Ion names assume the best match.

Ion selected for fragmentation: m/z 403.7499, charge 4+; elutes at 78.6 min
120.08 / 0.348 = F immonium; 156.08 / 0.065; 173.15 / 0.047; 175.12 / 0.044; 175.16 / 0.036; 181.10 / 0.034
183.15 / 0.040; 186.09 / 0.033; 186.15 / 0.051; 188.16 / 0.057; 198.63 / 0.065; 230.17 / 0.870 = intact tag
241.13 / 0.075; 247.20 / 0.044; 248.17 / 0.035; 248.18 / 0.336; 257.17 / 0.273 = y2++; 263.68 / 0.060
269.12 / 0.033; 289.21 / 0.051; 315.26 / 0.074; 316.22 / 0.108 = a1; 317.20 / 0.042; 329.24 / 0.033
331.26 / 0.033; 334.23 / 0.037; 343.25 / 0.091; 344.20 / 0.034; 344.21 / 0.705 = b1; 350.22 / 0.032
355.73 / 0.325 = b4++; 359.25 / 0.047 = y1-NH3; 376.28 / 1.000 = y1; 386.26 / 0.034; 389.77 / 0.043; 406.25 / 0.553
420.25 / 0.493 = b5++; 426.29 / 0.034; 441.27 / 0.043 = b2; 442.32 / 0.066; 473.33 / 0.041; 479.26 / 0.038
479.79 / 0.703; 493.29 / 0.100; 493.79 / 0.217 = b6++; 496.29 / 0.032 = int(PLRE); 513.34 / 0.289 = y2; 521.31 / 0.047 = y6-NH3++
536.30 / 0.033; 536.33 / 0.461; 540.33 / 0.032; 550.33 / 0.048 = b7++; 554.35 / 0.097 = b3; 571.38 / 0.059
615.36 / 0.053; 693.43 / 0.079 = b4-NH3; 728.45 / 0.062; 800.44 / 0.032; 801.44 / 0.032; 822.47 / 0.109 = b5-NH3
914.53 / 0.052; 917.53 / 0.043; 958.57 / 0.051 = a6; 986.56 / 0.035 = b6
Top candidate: [TMT6plex]-NPLREFLHK[TMT6plex], probability 0.99
Modifications: a TMT 6/10/11-plex tag on the N-terminus and a TMT 6/10/11-plex tag on K9 | Explained intensity: 57% | Bonds covered: 8 of 8 | Taxon: Mus musculus | Observed mass: 1610.970 Da | Residues whose order the peaks leave open: none

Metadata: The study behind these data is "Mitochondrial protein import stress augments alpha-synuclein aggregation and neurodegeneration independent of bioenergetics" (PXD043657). Sample: Mus musculus. Mouse model of Parkinson disease expressing A53T alpha-synuclein was compared with the same model carrying a mild mitochondrial protein import clogger (Ant1 mutant). Detergent-insoluble fractions of spinal cord were analysed by TMT proteomics to find co-aggregating mitochondrial proteins. Conditions of this sample: material: spinal cord, Triton X-100 insoluble fraction; extract: 0.5% Triton X-100 insoluble fraction. Cleaved with trypsin. The measurements were made on Orbitrap Fusion Lumos.